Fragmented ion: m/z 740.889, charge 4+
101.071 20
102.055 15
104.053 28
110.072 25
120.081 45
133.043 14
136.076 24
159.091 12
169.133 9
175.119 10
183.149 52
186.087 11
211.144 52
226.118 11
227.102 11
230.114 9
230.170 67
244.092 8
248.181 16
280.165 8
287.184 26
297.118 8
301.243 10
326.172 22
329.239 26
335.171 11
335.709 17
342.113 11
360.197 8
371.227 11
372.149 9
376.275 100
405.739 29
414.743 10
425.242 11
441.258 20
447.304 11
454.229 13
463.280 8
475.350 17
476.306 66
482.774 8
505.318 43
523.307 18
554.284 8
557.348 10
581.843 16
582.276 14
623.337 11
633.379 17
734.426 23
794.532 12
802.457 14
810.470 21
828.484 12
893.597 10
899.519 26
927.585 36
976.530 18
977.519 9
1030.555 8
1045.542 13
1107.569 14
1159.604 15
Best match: [+229.1629]-VFPPASAMEPLDQQLMGGQTQEK[+229.1629] (prob. 0.99)
PTMs: a TMT 6/10/11-plex tag on the N-terminus and a TMT 6/10/11-plex tag on K23
Neutral mass: 2959.527 Da
Peptide ends: one end was not made by the enzyme
Residues whose order the peaks leave open: P3-S6, P10-L15, G17-Q19
Fragment matches:
376.275  y1
230.170  whole tag
476.306  b2
120.081  F immonium
505.318  y2
104.053  M immonium
899.519  b7
329.239  b1
734.426  y4
326.172  internal PLD
810.470  b6-H2O
101.071  Q immonium
976.530  y7
633.379  y3
102.055  E immonium
1159.604  b9
1107.569  y8
454.229  internal PLDQ
828.484  b6
301.243  a1
230.114  internal ASA
372.149  internal DQQ
554.284  y8^2
1030.555  b8

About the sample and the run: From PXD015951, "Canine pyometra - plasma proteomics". The sample was prepared from Canis lupus familiaris. Sample conditions: material: blood plasma. Digestion protease: trypsin. Recorded on Q Exactive Plus.